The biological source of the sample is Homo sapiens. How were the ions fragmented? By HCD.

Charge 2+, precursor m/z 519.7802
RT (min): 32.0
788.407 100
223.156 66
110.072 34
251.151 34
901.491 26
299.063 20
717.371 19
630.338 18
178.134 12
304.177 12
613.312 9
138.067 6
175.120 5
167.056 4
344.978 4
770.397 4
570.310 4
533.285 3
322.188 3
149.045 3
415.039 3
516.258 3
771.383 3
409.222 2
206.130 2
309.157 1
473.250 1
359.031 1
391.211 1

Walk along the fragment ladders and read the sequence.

Converting the precursor at m/z 519.7802 (2+) to neutral mass gives 1037.546 Da.

y series | from C-terminus | start H2O + H+ (19.018):
y1 175.120: +156.102 = R
y 533.285: +358.165 = a gap that this step does not resolve
y 630.338: +97.053 = P
y 788.407: +158.069 = a gap, perhaps A + S, or G + T
y 901.491: +113.084 = L/I
Last y -> MH+ (whole peptide): 137.06 = H

The b series is read from the N-terminus and starts from a proton (1.007):
b2 251.151: +250.144 = a gap, perhaps H + L/I
b3 322.188: +71.037 = A
b4 409.222: +87.034 = S
b 717.371: +308.149 = a gap that this step does not resolve
From the last b ion to the whole peptide (MH+ - H2O): 303.17 = a gap, perhaps F + R

The complement of y 533.285 lies 211.10 from b 717.371: a gap, perhaps N + P
The complement of y 175.120 lies 147.07 from b 717.371: F

From these steps alone: HLASP{211.10}FR. Any L could be I.

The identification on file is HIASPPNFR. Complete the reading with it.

211.10 = PN (calculated 211.096)
The whole peptide comes to 1037.541 Da, against 1037.546 measured.

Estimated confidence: 99%
Assigned peaks:
y1+: 175.12
y4+: 533.29
y5+: 630.34
y7+: 788.41
y8+: 901.49
b2+: 251.15
b3+: 322.19
b4+: 409.22
b7+: 717.37
y4-NH3+: 516.26
y5-NH3+: 613.31
y7-H2O+: 770.40
y7-NH3+: 771.38
b3-H2O+: 304.18
b4-H2O+: 391.21
a2+: 223.16
int(PPN): 309.16
imm(H): 110.07